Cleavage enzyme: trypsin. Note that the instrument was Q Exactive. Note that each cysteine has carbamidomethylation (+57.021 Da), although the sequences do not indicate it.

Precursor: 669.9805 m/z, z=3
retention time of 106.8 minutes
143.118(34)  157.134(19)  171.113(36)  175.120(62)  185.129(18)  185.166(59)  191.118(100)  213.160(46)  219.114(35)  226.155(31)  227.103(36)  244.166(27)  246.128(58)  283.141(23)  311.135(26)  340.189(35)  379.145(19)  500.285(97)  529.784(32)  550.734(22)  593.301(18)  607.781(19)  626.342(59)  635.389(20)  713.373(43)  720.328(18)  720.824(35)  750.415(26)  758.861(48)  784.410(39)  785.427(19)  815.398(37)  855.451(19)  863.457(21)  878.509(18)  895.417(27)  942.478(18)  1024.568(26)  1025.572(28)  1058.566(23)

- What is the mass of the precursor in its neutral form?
  2006.920 Da, obtained as 3 × (m/z − 1.00728).

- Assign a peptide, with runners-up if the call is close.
  AFCLTDDCFKDFLLSR (99%)

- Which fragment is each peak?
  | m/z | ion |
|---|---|
| 191.12 | a2 |
| 175.12 | y1 |
| 758.86 | y12 2+ |
| 815.40 | y13 2+ |
| 219.11 | b2 |
| 1025.57 | y8 |
| 895.42 | y14 2+ |
| 750.42 | y6 |
| 635.39 | y5 |
| 379.15 | b3 |
| 593.30 | y9 2+ |
| 878.51 | y7 |

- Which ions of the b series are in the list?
  b2 and b3.

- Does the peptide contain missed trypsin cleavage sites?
  Missed cleavage count: 1; located after K10.